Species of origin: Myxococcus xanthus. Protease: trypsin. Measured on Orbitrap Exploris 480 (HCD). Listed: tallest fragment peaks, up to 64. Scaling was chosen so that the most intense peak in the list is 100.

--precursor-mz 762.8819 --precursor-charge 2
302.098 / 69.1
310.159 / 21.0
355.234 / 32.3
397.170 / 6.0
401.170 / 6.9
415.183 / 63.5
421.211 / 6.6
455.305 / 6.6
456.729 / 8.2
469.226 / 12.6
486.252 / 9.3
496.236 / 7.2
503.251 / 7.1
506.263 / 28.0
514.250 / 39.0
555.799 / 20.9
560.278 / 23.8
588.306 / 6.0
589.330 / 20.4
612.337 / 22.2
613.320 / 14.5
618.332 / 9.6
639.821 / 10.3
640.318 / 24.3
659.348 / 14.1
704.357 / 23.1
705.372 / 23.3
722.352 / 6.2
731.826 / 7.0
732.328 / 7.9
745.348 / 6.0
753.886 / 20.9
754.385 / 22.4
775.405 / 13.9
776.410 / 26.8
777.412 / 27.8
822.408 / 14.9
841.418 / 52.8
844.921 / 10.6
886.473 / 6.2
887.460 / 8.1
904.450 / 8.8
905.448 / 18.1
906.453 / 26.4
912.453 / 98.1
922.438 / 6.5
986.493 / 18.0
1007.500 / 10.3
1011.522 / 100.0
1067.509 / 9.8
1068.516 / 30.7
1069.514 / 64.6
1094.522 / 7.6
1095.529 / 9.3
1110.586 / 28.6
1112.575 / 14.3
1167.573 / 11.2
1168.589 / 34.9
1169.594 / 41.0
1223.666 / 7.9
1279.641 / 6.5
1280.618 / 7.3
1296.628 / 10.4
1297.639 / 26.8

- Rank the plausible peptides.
  DGELVVAHDATLER
Confidence: fairly high, 90%
Other possibilities: nothing close

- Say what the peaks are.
  589.33 = y5 | 704.36 = y6 +D | 841.42 = y7 +H | 421.21 = y7++ | 912.45 = y8 +A | 456.73 = y8++ | 1011.52 = y9 +V | 506.26 = y9++ | 1110.59 = y10 +V | 555.80 = y10++ | 1223.67 = y11 +L | 612.34 = y11++ | 705.37 = y13++ +GE | 302.10 = b3 +DGE | 415.18 = b4 +L | 514.25 = b5 +V | 613.32 = b6 +V | 397.17 = b4-H2O | 496.24 = b5-H2O | 486.25 = a5 | 753.89 = precursor-H2O++ | 754.39 = precursor-H2O++ isotope

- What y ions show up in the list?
  y5, y6, y7, y8, y9, y10, y11 and y13.

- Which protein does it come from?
  Glycerophosphodiester phosphodiesterase (BHS09_12450, A0AAE6FYR9), residues 56 to 69; number of other genes with the same peptide: 1.

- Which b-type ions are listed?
  b3, b4, b5 and b6.

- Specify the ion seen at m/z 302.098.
  m/z 302.098, ion b3, the first 3 residues (DGE), charge 1+.